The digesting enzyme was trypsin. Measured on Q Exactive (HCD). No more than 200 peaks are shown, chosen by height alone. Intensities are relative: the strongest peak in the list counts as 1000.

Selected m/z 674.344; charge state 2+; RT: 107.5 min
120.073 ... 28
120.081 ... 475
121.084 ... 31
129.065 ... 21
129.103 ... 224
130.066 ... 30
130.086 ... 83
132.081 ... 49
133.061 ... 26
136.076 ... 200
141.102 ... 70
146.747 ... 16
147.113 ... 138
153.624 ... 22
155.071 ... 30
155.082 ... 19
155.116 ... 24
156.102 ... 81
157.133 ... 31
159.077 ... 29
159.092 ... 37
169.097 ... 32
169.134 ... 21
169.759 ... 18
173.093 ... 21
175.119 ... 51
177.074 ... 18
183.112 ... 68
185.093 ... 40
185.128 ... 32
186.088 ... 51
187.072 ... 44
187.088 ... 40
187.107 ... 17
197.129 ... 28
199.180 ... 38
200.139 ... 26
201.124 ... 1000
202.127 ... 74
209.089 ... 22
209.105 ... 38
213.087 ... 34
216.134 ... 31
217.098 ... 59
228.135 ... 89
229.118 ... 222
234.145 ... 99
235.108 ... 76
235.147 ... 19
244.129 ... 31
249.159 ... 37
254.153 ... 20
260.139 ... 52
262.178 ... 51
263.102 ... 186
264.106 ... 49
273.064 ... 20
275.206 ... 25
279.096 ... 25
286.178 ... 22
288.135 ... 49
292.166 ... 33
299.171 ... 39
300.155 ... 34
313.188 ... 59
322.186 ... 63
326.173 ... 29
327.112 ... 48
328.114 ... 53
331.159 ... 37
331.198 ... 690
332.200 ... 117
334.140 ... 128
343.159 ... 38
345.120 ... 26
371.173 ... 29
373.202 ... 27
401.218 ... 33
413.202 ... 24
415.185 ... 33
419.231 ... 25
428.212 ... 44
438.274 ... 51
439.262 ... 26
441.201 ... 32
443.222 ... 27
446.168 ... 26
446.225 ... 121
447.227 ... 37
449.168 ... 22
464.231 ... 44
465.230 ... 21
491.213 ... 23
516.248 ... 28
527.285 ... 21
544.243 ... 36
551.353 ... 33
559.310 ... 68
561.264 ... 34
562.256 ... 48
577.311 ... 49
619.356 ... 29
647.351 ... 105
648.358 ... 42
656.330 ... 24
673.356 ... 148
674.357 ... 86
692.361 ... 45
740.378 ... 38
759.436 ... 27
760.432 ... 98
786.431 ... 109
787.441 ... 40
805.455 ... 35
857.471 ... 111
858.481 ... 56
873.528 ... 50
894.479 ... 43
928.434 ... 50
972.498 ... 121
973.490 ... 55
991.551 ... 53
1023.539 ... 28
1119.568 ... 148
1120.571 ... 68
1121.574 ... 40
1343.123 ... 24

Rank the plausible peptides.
{"DIFDALNIDPSK": "near certain, 99%"}

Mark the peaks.
147.113 [y1], 234.145 [y2], 331.198 [y3], 446.225 [y4], 559.310 [y5], 786.431 [y7], 857.471 [y8], 972.498 [y9], 1119.568 [y10], 229.118 [b2], 491.213 [b4], 562.256 [b5], 129.103 [y1-H2O], 130.086 [y1-NH3], 216.134 [y2-H2O], 313.188 [y3-H2O], 428.212 [y4-H2O], 656.330 [y6-NH3], 544.243 [b5-H2O], 201.124 [a2], 157.133 [int(AL-CO)], 159.077 [int(DA-CO)], 185.093 [int(PS)], 185.128 [int(AL)], 187.072 [int(DA)], 200.139 [int(LN-CO)], 213.087 [int(DP)], 228.135 [int(LN)], 235.108 [int(FD-CO)], 263.102 [int(FD)], 299.171 [int(ALN)], 300.155 [int(DAL)], 326.173 [int(IDP)], 334.140 [int(FDA)], 343.159 [int(NID)], 413.202 [int(IDPS)], 447.227 [int(IFDA)], 120.081 [imm(F)], 121.084 [imm(F) iso1], 202.127 [a2 iso1], 235.147 [y2 iso1], 264.106 [int(FD) iso1], 332.200 [y3 iso1], 787.441 [y7 iso1], 858.481 [y8 iso1], 1120.571 [y10 iso1], 1121.574 [y10 iso2]

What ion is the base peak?
At m/z 201.124 the ion is a2, which denotes the first 2 residues (DI), charge 1+, minus CO.